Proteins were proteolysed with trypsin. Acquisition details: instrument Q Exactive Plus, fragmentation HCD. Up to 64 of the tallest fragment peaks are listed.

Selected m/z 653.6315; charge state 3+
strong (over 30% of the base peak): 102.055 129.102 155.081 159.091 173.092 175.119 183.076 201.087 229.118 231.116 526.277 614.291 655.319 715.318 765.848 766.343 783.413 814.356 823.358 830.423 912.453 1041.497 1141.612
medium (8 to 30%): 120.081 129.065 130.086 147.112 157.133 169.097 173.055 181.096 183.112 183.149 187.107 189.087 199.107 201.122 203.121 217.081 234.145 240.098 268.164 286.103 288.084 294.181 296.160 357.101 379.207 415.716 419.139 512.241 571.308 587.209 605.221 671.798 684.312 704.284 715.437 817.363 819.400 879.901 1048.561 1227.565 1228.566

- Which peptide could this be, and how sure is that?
    EALDTSDWEEKEFGFR (0.99)

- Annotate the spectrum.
  m/z 102.055: a1+
m/z 120.081: imm F
m/z 159.091: imm W
m/z 173.092: a2+
m/z 175.119: y1+
m/z 183.076: b2-H2O+
m/z 189.087: int. TS
m/z 201.087: b2+
m/z 201.122: int. LD-CO
m/z 217.081: int. DT
m/z 229.118: int. LD
m/z 296.160: b3-H2O+
m/z 379.207: y3+
m/z 419.139: int. DTSD
m/z 526.277: y4+
m/z 614.291: y9++
m/z 655.319: y5+
m/z 715.318: y11++
m/z 765.848: y12++
m/z 766.343: y12++ 13C
m/z 783.413: y6+
m/z 814.356: y13-H2O++
m/z 823.358: y13++
m/z 879.901: y14++
m/z 912.453: y7+
m/z 1041.497: y8+
m/z 1227.565: y9+
m/z 1228.566: y9+ 13C
Looks chimeric with: DGDSVMVLPTIPEEEAKK [z=3] - y1+ 147.112, b2+ 173.055, b3+ 288.084, b6+ 605.221, y7+ 830.423, y10+ 1141.612